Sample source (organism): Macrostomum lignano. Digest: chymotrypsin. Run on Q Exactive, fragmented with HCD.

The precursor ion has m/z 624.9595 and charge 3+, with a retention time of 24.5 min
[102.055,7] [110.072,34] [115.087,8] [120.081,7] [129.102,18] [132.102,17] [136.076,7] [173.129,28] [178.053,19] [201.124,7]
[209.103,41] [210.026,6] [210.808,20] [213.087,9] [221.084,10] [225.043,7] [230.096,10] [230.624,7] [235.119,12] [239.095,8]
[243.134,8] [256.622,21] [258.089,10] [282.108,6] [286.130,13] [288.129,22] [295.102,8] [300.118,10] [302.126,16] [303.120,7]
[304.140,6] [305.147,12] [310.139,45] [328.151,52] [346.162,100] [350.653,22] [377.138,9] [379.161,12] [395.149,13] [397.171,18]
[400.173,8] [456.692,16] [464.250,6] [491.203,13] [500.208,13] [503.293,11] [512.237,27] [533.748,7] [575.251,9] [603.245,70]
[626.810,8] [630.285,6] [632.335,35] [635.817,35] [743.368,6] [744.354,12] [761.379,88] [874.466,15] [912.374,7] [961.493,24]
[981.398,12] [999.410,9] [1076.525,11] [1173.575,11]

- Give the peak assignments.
  - y1 +L, 132.102
- y4 +RSQ, 503.293
- y5 +E, 632.335
- y6 +E, 761.379
- y7 +I, 874.466
- y8 +S, 961.493
- y9 +D, 1076.525
- y10 +P, 1173.575
- y11++ +P, 635.817
- b2 +AH, 209.103
- b3 +H, 346.162
- b5 +PC[Carbamidomethyl], 603.245
- b5++, 302.126
- b6++ +P, 350.653
- b8 +PD, 912.374
- b8++, 456.692
- b9 +S, 999.410
- b9++, 500.208
- y2-NH3, 243.134
- y6-H2O, 743.368
- y6-NH3, 744.354
- y11-H2O++, 626.810
- b3-H2O, 328.151
- b9-H2O, 981.398
- b9-H2O++, 491.203
- a5, 575.251
- internal-SI-CO, 173.129
- internal-SI, 201.124
- internal-PD, 213.087
- internal-PC[Carbamidomethyl]-CO, 230.096
- internal-HP, 235.119
- internal-PC[Carbamidomethyl], 258.089
- internal-PDS-H2O, 282.108
- internal-PDS, 300.118
- internal-PPD, 310.139
- internal-HPC[Carbamidomethyl], 395.149
- internal-PPDS, 397.171
- Imm-E, 102.055
- Imm-H, 110.072

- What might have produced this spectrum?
  AHHPC[Carbamidomethyl]PPDSIEERSQL
Match confidence: confident, 99%

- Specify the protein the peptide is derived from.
  Ig-like domain-containing protein (A0A1I8I158), residues 274 to 289 (shared; other genes: 2).

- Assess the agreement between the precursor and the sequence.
  Since the calculated m/z is 624.9601, the error works out to -0.9 ppm.